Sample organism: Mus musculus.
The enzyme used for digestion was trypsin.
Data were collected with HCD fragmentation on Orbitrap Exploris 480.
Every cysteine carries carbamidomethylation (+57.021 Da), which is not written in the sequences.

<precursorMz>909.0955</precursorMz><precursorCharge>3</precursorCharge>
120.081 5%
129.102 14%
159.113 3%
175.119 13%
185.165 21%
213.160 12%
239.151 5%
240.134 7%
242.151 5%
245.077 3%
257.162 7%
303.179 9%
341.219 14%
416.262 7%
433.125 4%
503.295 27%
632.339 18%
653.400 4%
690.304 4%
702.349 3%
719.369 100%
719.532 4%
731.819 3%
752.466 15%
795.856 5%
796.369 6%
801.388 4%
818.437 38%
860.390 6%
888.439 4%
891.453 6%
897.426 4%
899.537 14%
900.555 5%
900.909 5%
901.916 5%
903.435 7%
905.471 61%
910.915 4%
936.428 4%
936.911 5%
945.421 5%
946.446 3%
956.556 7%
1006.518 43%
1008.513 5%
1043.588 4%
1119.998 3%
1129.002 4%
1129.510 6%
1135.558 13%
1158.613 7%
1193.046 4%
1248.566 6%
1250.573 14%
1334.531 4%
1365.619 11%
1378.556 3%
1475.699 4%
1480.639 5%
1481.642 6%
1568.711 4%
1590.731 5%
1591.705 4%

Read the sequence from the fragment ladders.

The precursor appears at m/z 909.0955 with charge 3+; its neutral mass is 2724.265 Da.

y ions in order from the C-terminus, measured from water plus a proton (19.018):
y1 175.119: +156.101 = R
y2 303.179: +128.060 = Q
y3 416.262: +113.083 = L/I
y4 503.295: +87.033 = S
y5 632.339: +129.044 = E
y6 719.369: +87.030 = S
y7 818.437: +99.068 = V
y8 905.471: +87.034 = S
y9 1006.518: +101.047 = T
y10 1135.558: +129.040 = E
y11 1250.573: +115.015 = D
y12 1365.619: +115.046 = D
y13 1480.639: +115.020 = D
Step from the final y ion to the whole peptide (MH+): 1244.63 = a gap (residues unknown)

b series | from N-terminus | start H+ (1.007):
b2 213.160: +212.153 = possibly L/I + V (order not shown)
b3 341.219: +128.059 = Q
b? 653.400: +312.181 = a gap (residues unknown)
b? 752.466: +99.066 = V
b? 899.537: +147.071 = F
b? 956.556: +57.019 = G
b? 1043.588: +87.032 = S
b? 1158.613: +115.025 = D
b? 1475.699: +317.086 = a gap (residues unknown)
b? 1590.731: +115.032 = D

Joining the ladders at b 1158.613 and y 1480.639: 87.03 = S

From these steps alone: [212.153]Q[312.181]VFGSDSDDDETSVSESLQR. L = Leu or Ile.

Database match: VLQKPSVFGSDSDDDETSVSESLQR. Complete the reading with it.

212.153 Da is VL, whose residues add up to 212.152.
312.181 Da is KPS, whose residues add up to 312.180.
Whole peptide: calculated 2724.273 Da, measured 2724.265.

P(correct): 99%
Explained peaks: 120.081 -> immonium F; 175.119 -> y1+; 185.165 -> a2+; 213.160 -> b2+; 242.151 -> internal-LQ; 245.077 -> internal-DE; 257.162 -> internal-QK; 303.179 -> y2+; 341.219 -> b3+; 416.262 -> y3+; 503.295 -> y4+; 632.339 -> y5+; 653.400 -> b6+; 702.349 -> y6-NH3+; 719.369 -> y6+; 731.819 -> y13-H2O++; 752.466 -> b7+; 818.437 -> y7+; 860.390 -> b16++; 888.439 -> y8-NH3+; 899.537 -> b8+; 901.916 -> b17-H2O++; 903.435 -> precursor-NH3+++; 905.471 -> y8+; 910.915 -> b17++; 945.421 -> b18-H2O++; 956.556 -> b9+; 1006.518 -> y9+; 1043.588 -> b10+; 1119.998 -> y21-H2O++; 1129.002 -> y21++; 1129.510 -> y21++ 13C; 1135.558 -> y10+; 1158.613 -> b11+; 1193.046 -> y22++; 1248.566 -> y23-NH3++; 1250.573 -> y11+; 1365.619 -> y12+; 1475.699 -> b14+; 1480.639 -> y13+; 1481.642 -> y13+ 13C; 1590.731 -> b15+